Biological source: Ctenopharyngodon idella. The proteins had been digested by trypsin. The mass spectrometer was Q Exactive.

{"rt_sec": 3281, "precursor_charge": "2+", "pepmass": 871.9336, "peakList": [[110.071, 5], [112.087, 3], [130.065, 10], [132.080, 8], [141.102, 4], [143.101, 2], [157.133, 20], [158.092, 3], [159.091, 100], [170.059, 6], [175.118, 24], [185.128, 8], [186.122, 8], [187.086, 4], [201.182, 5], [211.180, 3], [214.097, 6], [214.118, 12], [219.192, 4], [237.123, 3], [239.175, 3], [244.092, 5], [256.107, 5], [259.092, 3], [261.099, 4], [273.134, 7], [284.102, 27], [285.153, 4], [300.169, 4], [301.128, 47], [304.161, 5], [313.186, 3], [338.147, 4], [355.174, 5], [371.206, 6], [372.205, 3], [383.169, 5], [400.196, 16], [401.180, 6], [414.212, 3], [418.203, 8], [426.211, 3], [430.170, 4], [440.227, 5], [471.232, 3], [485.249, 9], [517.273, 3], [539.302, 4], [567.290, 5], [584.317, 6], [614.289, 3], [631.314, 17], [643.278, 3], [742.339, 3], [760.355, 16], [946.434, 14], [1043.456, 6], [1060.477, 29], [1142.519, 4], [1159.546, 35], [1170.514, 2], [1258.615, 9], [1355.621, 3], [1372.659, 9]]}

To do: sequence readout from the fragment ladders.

The precursor at m/z 871.9336, charge 2+, has a neutral mass of 1741.853 Da.

y series (read from the C-terminus; start 19.018, water plus a proton):
y1 175.118: +156.100 = R
y2 304.161: +129.043 = E
y3 418.203: +114.042 = N
y4 517.273: +99.070 = V
y5 631.314: +114.041 = N
y6 760.355: +129.041 = E
y7 946.434: +186.079 = W
y8 1060.477: +114.043 = N
y9 1159.546: +99.069 = V
y10 1258.615: +99.069 = V
y11 1372.659: +114.044 = N
Remainder from the last y ion to MH+: 370.20 = an unread stretch

We read the b series from the N-terminus, starting from a proton (1.007):
b2 185.128: +184.121 = maybe A + L/I; order not shown
b3 371.206: +186.078 = W
b4 485.249: +114.043 = N
b5 584.317: +99.068 = V

Sequence with mass gaps: <gap 184.121>WNVVNWENVNER.

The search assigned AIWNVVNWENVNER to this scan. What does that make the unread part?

Gap 184.121 -> AI (184.121)
Whole peptide: calculated 1741.854 Da, measured 1741.853.

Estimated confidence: 99%
Fragment ions: {"112.087": "immonium R-NH3", "157.133": "a2", "158.092": "y1-NH3", "159.091": "immonium W", "175.118": "y1", "185.128": "b2", "186.122": "internal NV-CO", "214.118": "internal NV", "244.092": "internal EN", "273.134": "internal WN-CO", "300.169": "internal IW", "301.128": "internal WN", "304.161": "y2", "313.186": "internal NVV", "371.206": "b3", "400.196": "y3-H2O", "401.180": "y3-NH3", "414.212": "internal IWN", "418.203": "y3", "430.170": "internal NWE", "485.249": "b4", "517.273": "y4", "567.290": "b5-NH3", "584.317": "b5", "614.289": "y5-NH3", "631.314": "y5", "742.339": "y6-H2O", "760.355": "y6", "946.434": "y7", "1043.456": "y8-NH3", "1060.477": "y8", "1142.519": "y9-NH3", "1159.546": "y9", "1258.615": "y10", "1355.621": "y11-NH3", "1372.659": "y11"}